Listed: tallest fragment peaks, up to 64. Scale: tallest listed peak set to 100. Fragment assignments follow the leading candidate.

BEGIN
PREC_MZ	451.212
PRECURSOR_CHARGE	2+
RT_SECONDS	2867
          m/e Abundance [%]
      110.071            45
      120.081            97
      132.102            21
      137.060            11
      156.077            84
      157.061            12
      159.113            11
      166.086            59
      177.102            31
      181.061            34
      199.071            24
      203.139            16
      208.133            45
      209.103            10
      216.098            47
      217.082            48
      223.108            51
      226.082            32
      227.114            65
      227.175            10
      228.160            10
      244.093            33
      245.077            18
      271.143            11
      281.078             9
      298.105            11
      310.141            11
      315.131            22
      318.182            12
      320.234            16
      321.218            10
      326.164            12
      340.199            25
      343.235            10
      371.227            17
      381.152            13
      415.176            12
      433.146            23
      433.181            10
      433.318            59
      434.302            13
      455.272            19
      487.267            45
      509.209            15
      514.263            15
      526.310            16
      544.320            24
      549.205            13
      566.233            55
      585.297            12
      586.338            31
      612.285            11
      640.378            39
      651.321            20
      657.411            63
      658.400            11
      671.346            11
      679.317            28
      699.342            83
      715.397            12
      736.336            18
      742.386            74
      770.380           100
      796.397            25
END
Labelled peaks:
mz,ion
166.086,y1
223.108,y2
244.093,b2
381.152,b3
509.209,b4
566.233,b5
679.317,b6
736.336,b7
318.182,y3-H2O
226.082,b2-H2O
549.205,b5-NH3
216.098,a2
651.321,a6
110.071,immonium H
120.081,immonium F
Proposed sequence: NEHQGIGF
Conf.: 0.99
Modified residues: none
Chemical formula: C39H56N12O13
Share of listed intensity explained: 29%
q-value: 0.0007
Organism: Homo sapiens
Observed mass: 900.409 Da
Order taken from the database: N1-E2
Likely also present: NEAVFIAH/2 at m/z 450.73, with y1 156.077, y2 227.114, b3 315.131, y3 340.199, y4 487.267, y5 586.338

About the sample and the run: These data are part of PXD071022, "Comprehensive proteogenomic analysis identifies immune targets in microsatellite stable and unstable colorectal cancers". The sample analysed here came from Homo sapiens. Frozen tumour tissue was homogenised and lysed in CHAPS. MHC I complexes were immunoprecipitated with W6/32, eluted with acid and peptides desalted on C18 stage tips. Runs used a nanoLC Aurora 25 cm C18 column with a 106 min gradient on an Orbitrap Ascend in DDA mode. There was no protease digestion in this experiment. What were the spectra measured on? Orbitrap Ascend.